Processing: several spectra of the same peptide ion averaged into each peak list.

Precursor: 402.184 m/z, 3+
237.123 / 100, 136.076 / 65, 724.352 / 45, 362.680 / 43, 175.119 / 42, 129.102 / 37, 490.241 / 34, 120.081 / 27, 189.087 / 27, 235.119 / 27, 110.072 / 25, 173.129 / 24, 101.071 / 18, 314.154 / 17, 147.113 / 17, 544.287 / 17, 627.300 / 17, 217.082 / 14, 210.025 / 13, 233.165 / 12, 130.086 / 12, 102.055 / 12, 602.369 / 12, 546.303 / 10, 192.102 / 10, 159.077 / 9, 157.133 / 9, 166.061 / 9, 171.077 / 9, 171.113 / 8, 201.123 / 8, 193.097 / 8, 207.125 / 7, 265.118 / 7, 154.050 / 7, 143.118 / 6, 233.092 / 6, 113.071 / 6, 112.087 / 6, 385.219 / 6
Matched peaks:
y1 +R 175.119
y3 +WE 490.241
y4 +H 627.300
y4++ 314.154
y5 +P 724.352
y5++ 362.680
b2 +TY 265.118
a2 237.123
internal SE-CO 189.087
internal PH-CO 207.125
internal SE 217.082
internal PH 235.119
imm(E) 102.055
imm(H) 110.072
imm(R-NH3) 112.087
imm(Y) 136.076
Matches:
1. TYSEPHWER (prob. 99%)
Mods: none
Chemical formula: C54H73N15O17
Calculated mass: 1203.5309 Da
Explained intensity: 62%
From protein: ATP-dependent RNA helicase HrpA (hrpA, P43329)
Residues: 703-711
Residues whose order the peaks leave open: T1-Y2, S3-E4, W7-E8

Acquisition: In terms of species, the sample is from Escherichia coli. The fragments were produced by HCD.